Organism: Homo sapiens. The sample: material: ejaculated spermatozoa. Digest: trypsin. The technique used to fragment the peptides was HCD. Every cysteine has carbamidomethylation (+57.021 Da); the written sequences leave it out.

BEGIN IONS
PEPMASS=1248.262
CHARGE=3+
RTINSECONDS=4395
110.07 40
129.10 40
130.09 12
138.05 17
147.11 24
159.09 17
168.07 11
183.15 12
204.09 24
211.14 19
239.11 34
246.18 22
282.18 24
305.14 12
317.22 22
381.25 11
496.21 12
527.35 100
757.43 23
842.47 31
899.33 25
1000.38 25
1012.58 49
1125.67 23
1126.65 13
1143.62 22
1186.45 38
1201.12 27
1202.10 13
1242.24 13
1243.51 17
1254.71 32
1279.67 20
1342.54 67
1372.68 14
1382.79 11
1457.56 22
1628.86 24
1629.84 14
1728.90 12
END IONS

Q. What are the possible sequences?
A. HTQENCETWGVN[Deamidated]GETGTLVDMKELGIWEPLAVK
Confidence in the match: confident
Other contenders: none close

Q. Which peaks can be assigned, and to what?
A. 110.07 imm(H), 129.10 y1-H2O+, 130.09 y1-NH3+, 147.11 y1+, 159.09 imm(W), 183.15 internal-PL-CO, 211.14 internal-PL, 239.11 b2+, 246.18 y2+, 282.18 internal-PLA, 317.22 y3+, 381.25 internal-PLAV, 496.21 b4+, 527.35 y5+, 757.43 y13++, 842.47 y7+, 899.33 b7+, 1000.38 b8+, 1012.58 y9+, 1125.67 y10+, 1143.62 y21++, 1186.45 b9+, 1201.12 y22++, 1242.24 prec-H2O+++, 1254.71 y11+, 1342.54 b11+, 1382.79 y12+, 1457.56 b12+, 1628.86 y14+